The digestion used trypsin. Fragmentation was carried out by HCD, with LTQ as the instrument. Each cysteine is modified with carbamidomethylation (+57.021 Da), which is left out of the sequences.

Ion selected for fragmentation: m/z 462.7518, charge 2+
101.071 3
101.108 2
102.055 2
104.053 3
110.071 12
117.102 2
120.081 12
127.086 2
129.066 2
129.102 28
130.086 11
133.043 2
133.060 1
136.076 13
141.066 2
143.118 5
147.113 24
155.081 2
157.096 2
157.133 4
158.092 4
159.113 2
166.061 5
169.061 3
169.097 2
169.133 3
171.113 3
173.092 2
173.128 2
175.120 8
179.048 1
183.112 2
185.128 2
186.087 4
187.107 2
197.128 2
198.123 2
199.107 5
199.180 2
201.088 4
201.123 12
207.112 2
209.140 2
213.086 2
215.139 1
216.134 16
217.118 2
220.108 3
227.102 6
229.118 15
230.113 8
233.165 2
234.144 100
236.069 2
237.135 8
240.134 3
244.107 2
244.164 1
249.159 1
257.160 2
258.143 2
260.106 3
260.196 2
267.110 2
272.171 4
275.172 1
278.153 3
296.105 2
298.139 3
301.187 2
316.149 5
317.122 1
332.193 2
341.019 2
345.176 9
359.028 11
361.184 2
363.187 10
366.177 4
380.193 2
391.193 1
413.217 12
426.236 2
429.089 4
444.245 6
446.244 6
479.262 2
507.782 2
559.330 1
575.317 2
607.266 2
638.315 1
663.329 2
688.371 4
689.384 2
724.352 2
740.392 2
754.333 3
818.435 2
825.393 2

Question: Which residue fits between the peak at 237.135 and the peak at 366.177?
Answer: They sit 129.042 apart, and that matches glutamate (E) (residue mass 129.043).

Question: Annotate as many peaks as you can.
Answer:
mz,ion
147.113,y1 +K
278.153,y2 +M
446.244,y4 +PA
559.330,y5 +I
688.371,y6 +E
413.217,y7^2 +H
237.135,b2 +VH
366.177,b3 +E
479.262,b4 +I
240.134,b4^2
129.102,y1-H2O
130.086,y1-NH3
209.140,a2
101.108,immonium K
102.055,immonium E
104.053,immonium M
110.071,immonium H

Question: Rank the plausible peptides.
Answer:
1) VHEIPAMK: almost certain, 99%

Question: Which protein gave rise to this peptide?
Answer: Large ribosomal subunit protein eL18y (RPL18B, P42791), residues 91 to 98 (other genes whose proteins hold it: 4).

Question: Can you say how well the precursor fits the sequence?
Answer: The theoretical value, m/z 462.7522, yields a relative error of -0.9 ppm.

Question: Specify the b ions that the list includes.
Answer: b2, b3 and b4.

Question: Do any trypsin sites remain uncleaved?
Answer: Missed sites: 0.